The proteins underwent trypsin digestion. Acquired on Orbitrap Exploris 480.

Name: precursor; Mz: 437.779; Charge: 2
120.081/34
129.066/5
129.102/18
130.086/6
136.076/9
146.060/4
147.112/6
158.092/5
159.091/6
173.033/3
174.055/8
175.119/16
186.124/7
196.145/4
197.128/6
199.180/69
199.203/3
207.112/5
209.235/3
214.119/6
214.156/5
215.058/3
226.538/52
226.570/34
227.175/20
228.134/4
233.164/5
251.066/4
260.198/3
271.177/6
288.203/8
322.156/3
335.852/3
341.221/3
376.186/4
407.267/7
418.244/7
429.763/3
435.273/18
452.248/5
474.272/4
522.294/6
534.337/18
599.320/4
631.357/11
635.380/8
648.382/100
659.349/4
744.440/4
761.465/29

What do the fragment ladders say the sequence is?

The neutral mass calculated from the precursor m/z 437.779 and charge 2+ is 873.543 Da.

y ions read from the C-terminal end; the starting point is water plus a proton (19.018):
y1 175.119: +156.101 = R
y2 288.203: +113.084 = L/I
y3 435.273: +147.070 = F
y4 534.337: +99.064 = V
y5 648.382: +114.045 = N
y6 761.465: +113.083 = L/I
MH+ minus the last y ion: 113.09 = L/I

b ladder from the N-terminus, baseline proton = 1.007:
b2 227.175: +226.168 = a gap consistent with L/I + L/I
b3 341.221: +114.046 = N

The peptide comes out as LLNVFLR, calculated mass 873.544 Da. The steps do not tell L from I, so the letters chosen there are not shown by the ladders.

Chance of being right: 0.99
Matched peaks:
y1: 175.119
y2: 288.203
y3: 435.273
y4: 534.337
y5: 648.382
y6: 761.465
b2: 227.175
b3: 341.221
y1-NH3: 158.092
y2-NH3: 271.177
y3-NH3: 418.244
y5-NH3: 631.357
y6-NH3: 744.440
a2: 199.180
internal-NV-CO: 186.124
internal-NV: 214.119
internal-LN: 228.134
internal-LNVF: 474.272
F immonium: 120.081